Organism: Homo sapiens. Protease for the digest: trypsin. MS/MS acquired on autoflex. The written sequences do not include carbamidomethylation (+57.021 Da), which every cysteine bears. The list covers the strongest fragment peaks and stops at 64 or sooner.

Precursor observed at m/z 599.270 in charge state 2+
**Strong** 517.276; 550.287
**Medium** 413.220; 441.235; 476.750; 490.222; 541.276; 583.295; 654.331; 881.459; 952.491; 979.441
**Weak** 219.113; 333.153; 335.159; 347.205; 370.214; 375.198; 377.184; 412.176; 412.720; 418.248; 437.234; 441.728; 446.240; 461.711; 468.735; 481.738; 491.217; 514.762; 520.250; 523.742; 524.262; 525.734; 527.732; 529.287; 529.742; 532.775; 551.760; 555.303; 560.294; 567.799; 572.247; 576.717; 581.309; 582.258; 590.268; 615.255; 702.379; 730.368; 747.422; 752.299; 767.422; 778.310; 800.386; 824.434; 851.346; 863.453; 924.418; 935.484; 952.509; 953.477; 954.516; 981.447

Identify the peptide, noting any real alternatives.
FAGGLHFS(+79.97)GPK
Conf.: firm, 99%

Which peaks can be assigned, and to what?
219.11 is b(2); 333.15 is b(4); 370.21 is y(4)-H3PO4; 412.72 is y(8)-H3PO4^2+; 441.24 is y(9)-H3PO4^2+; 446.24 is b(5); 461.71 is y(8)^2+; 476.75 is y(10)-H3PO4^2+; 490.22 is y(9)^2+; 517.28 is y(5)-H3PO4; 525.73 is y(10)^2+; 550.29 is prec-H3PO4^2+; 555.30 is a(6); 583.30 is b(6); 590.27 is prec-H2O^2+; 615.26 is y(5); 654.33 is y(6)-H3PO4; 730.37 is b(7); 752.30 is y(6); 767.42 is y(7)-H3PO4; 824.43 is y(8)-H3PO4; 881.46 is y(9)-H3PO4; 952.49 is y(10)-H3PO4; 953.48 is b(10)-H3PO4; 979.44 is y(9)